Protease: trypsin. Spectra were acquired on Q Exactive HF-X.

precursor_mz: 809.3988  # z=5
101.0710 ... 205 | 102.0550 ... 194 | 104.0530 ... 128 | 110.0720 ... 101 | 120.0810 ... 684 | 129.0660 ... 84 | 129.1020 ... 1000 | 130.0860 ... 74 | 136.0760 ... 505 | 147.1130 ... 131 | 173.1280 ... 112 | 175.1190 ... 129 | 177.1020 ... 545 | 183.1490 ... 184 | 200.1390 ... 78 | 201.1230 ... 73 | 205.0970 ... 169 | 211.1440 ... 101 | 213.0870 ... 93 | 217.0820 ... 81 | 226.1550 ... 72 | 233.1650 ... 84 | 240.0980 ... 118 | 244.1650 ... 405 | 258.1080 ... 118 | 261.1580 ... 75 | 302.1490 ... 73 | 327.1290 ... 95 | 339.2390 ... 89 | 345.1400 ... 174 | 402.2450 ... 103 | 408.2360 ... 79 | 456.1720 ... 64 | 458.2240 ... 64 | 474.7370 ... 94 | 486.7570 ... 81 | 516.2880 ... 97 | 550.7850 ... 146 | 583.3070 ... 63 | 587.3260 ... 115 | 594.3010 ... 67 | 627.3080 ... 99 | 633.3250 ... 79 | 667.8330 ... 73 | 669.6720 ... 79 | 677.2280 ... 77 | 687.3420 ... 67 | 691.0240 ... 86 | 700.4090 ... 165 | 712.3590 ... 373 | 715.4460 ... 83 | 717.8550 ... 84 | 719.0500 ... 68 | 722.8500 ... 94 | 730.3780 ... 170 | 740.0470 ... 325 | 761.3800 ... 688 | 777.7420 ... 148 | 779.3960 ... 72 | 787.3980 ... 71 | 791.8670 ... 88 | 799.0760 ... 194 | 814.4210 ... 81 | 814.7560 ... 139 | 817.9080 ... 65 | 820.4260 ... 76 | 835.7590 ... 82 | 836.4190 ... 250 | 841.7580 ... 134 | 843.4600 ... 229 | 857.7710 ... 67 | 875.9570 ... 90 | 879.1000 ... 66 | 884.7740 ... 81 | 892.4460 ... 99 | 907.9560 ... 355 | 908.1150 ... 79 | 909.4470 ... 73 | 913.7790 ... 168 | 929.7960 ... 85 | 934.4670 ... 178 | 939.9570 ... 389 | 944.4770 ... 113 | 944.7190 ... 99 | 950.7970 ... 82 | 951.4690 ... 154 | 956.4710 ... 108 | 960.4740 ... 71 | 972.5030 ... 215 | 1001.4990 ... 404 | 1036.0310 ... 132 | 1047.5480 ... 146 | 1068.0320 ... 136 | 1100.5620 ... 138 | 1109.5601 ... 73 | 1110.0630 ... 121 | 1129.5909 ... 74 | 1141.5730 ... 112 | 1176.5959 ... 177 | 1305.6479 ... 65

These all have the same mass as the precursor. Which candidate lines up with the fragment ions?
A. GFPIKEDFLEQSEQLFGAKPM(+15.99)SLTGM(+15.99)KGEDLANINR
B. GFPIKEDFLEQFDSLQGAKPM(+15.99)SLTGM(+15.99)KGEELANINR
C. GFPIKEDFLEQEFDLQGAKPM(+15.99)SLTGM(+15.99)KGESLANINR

It's A: GFPIKEDFLEQSEQLFGAKPM(+15.99)SLTGM(+15.99)KGEDLANINR.

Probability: 90%
Annotation:
101.0710	imm(Q)
102.0550	imm(E)
104.0530	imm(M)
120.0810	imm(F)
175.1190	y1
177.1020	a2
205.0970	b2
302.1490	b3
327.1290	EQS-H2O internal
339.2390	PIK internal
345.1400	EQS internal
402.2450	y3
458.2240	LEQS internal
516.2880	y4
583.3070	PIKED internal
587.3260	y5
669.6720	y18+++
687.3420	b12-H2O++
700.4090	y6
712.3590	y20+++
717.8550	y13++
730.3780	PIKEDF internal
761.3800	y21+++
787.3980	b7
799.0760	y22+++
817.9080	y15++
841.7580	y23+++
884.7740	y24+++
907.9560	y17-CH4SO++
913.7790	y25+++
934.4670	b8
939.9570	y17++
944.4770	y8
956.4710	y26+++
1001.4990	y9
1036.0310	y20-CH4SO++
1047.5480	b9
1068.0320	y20++
1109.5601	y21-CH4SO++
1110.0630	y21-CH4SO++ iso1
1129.5909	y10
1141.5730	y21++
1176.5959	b10